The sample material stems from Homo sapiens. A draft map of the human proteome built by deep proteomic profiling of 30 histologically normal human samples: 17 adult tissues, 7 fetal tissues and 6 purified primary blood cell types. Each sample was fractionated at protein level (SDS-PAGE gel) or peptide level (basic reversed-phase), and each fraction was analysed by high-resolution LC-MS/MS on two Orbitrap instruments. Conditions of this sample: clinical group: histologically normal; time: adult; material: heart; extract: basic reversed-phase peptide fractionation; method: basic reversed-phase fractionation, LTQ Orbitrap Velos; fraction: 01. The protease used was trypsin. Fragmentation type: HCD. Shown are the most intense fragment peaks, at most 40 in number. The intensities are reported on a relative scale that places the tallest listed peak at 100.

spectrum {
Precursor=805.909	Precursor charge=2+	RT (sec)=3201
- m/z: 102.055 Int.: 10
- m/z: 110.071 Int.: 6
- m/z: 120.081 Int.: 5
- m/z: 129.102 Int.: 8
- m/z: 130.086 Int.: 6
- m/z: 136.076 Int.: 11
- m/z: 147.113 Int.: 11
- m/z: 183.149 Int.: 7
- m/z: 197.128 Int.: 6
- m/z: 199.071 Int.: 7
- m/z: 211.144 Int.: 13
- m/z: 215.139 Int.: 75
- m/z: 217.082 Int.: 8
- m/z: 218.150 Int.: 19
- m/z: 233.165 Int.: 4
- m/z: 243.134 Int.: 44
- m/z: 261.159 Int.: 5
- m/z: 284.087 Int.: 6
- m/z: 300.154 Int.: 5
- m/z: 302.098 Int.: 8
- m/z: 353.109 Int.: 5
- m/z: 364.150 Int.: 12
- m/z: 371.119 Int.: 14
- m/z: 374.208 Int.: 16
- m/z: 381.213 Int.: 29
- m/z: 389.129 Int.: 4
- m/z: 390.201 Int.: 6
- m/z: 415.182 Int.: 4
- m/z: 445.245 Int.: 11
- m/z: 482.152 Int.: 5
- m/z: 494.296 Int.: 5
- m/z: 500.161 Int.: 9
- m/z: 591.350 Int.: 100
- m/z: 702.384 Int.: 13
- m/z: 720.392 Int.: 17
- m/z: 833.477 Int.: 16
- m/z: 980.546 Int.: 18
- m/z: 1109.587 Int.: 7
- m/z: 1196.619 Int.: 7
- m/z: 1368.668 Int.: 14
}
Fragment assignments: imm. E at 102.06, imm. F at 120.08, y1-H2O+ at 129.10, y1-NH3+ at 130.09, imm. Y at 136.08, y1+ at 147.11, internal PL-CO at 183.15, internal SE-H2O at 199.07, internal PL at 211.14, a2+ at 215.14, internal SE at 217.08, y2+ at 218.15, internal FL-CO at 233.17, b2+ at 243.13, internal FL at 261.16, internal EGD-H2O at 284.09, b3+ at 300.15, internal EGD at 302.10, internal SEF at 364.15, internal PLY at 374.21, y3+ at 381.21, internal EGDS at 389.13, internal EFL at 390.20, b4+ at 415.18, internal PLYA at 445.25, y4+ at 494.30, y5+ at 591.35, y6+ at 720.39, y7+ at 833.48, y8+ at 980.55, y9+ at 1109.59, y10+ at 1196.62, y12+ at 1368.67
Best candidate: LEGDSEFLQ(+0.98)PLYAK
Estimated confidence: confident, 99%
Also possible: none found
Chemical formula: C74H111N15O25
Theoretical neutral mass: 1609.7876 Da
Taxon: Homo sapiens